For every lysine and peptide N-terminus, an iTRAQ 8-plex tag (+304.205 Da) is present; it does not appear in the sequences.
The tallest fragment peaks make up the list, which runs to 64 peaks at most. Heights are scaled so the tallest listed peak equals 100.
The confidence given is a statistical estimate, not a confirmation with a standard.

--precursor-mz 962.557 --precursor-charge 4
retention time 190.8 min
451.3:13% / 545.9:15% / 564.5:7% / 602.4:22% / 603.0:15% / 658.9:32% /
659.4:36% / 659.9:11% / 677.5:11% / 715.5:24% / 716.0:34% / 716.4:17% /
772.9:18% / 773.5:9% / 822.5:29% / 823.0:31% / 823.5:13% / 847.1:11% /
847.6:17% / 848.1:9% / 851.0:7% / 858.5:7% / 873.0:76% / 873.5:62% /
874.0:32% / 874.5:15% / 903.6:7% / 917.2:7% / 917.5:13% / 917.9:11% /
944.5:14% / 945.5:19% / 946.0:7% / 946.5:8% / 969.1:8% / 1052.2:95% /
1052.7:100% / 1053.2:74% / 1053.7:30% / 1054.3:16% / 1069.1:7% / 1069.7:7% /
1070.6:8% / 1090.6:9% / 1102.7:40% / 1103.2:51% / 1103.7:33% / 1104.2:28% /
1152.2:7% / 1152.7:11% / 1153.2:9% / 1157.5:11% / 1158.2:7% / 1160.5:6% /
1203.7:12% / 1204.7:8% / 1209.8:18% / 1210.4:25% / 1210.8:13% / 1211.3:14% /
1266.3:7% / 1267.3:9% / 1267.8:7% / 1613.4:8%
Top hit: SENVQDLLLLDVTPLSLGIETAGGVMTVLIK, 0.90
Mods: only the fixed ones; Molecular formula: C158[13C]14H296N40[15N]2O53S; Protein: Heat shock cognate 71 kDa protein (Hspa8, P63017); Organism: Mus musculus; Neutral mass: 3846.199 Da; Order not shown by the fragments: S1-L8, P14-S16, G18-V28
Annotation:
451.3,y1+
564.5,y2+
677.5,y3+
847.1,y14++
903.6,y15++
1052.2,y18++
1102.7,y19++
1152.2,y20++
1209.8,y21++
1266.3,y22++
1203.7,b8+
658.9,b9++
873.0,b13++
659.4,y3-H2O+
969.1,b15-H2O++
1069.1,b17-H2O++
1090.6,b7+ or y7-NH3+
1204.7,b8+ 13C

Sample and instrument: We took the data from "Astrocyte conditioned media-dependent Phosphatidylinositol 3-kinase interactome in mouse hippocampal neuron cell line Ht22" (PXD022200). The sample analysed here came from Mus musculus. The study asks which proteins bind neuronal PI3K in response to astrocyte-secreted signals. Sample details: strain: Ht22; material: cells; extract: PI3K p85 immunoprecipitate; mixed channels: astrocyte conditioned media x3, cell-free media x3, blocking-peptide negative control. The sample was digested using trypsin. Fragmentation: CID; instrument: Orbitrap Fusion. Fragment masses are of low resolution, good to about 0.5 m/z.